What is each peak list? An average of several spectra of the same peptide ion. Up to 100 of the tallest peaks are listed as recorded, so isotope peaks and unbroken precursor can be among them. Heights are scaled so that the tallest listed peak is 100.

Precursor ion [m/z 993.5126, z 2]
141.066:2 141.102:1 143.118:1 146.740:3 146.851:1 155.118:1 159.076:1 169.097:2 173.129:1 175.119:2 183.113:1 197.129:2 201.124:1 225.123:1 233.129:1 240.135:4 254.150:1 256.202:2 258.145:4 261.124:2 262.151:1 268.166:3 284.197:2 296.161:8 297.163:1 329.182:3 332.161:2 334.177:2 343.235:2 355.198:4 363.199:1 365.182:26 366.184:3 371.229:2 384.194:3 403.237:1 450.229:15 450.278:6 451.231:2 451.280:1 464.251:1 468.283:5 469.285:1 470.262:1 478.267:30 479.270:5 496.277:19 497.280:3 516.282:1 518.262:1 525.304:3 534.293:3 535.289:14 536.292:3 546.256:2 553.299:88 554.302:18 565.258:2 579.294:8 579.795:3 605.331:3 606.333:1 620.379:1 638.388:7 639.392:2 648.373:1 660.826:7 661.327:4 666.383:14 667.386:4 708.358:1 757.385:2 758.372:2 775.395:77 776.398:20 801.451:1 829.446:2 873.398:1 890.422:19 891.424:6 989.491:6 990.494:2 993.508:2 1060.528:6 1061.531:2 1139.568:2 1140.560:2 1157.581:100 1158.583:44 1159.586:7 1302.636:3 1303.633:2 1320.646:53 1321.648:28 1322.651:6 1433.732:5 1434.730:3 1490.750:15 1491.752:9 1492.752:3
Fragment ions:
mz,ion
175.119,y1 +R
262.151,y2 +S
363.199,y3 +T
450.229,y4 +S
565.258,y5 +D
775.395,y7 +PL
890.422,y8 +D
989.491,y9 +V
1060.528,y10 +A
1157.581,y11 +P
579.294,y11 2+
1320.646,y12 +Y
660.826,y12 2+
1433.732,y13 +I
1490.750,y14 +G
225.123,b2 +Q[Gln->pyro-Glu]I
296.161,b3 +A
496.277,b5 +SL
553.299,b6 +G
666.383,b7 +I
829.446,b8 +Y
757.385,y7-H2O
758.372,y7-NH3
873.398,y8-NH3
1139.568,y11-H2O
1140.560,y11-NH3
1302.636,y12-H2O
708.358,y13-H2O 2+
365.182,b4-H2O
478.267,b5-H2O
535.289,b6-H2O
648.373,b7-H2O
197.129,a2
268.166,a3
468.283,a5
525.304,a6
638.388,a7
801.451,a8
993.508,parent 2+
141.066,AS-H2O internal
141.102,PA-CO internal
159.076,AS internal
169.097,PA internal
173.129,SL-CO internal
183.113,SL-H2O internal
201.124,SL internal
233.129,YP-CO internal
240.135,SLG-H2O internal
258.145,SLG internal
261.124,YP internal
284.197,LGI internal
329.182,ASLG internal
332.161,YPA internal
334.177,GIY internal
371.229,SLGI internal
297.163,b3 isotope
366.184,b4-H2O isotope
451.231,y4 isotope
469.285,a5 isotope
479.270,b5-H2O isotope
497.280,b5 isotope
536.292,b6-H2O isotope
554.302,b6 isotope
579.795,y11 2+ isotope
639.392,a7 isotope
661.327,y12 2+ isotope
667.386,b7 isotope
776.398,y7 isotope
891.424,y8 isotope
990.494,y9 isotope
1061.531,y10 isotope
1158.583,y11 isotope
1159.586,y11 2nd isotope
1303.633,y12-H2O isotope
1321.648,y12 isotope
1322.651,y12 2nd isotope
1434.730,y13 isotope
1491.752,y14 isotope
1492.752,y14 2nd isotope
Putative peptide: Q[Gln->pyro-Glu]IASLGIYPAVDPLDSTSR
Confidence in the match: very high, 99%
PTMs: cyclisation to pyroglutamate on Q1 | Calculated monoisotopic mass: 1985.0106 Da | Explained intensity: 95% | Source protein: ATP synthase subunit beta (atpD, P0ABB4) | Organism: Escherichia coli

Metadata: Organism: Escherichia coli. Fragmentation: HCD.